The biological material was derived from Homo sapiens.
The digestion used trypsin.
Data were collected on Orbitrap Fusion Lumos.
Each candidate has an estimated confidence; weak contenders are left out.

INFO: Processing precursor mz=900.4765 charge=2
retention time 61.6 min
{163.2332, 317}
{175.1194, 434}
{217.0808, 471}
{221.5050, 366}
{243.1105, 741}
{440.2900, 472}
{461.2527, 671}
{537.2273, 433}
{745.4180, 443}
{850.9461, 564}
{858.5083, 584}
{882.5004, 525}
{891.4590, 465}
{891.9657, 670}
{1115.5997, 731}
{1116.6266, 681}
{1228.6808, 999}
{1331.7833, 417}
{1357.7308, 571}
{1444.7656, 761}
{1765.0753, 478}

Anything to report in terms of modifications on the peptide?
None.

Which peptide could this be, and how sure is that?
QNLSELEQLNENLKK [confident, 99%]

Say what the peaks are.
217.0808 [internal SE] | 243.1105 [b2] | 745.4180 [y6] | 858.5083 [y7] | 891.4590 [prec-18^2+] | 891.9657 [prec-17^2+] | 1115.5997 [y9] | 1228.6808 [y10] | 1357.7308 [y11] | 1444.7656 [y12]

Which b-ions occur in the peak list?
b2.

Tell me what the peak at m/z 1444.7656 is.
For m/z 1444.7656, the assignment is y12: the last 12 residues (SELEQLNENLKK), charge 1+.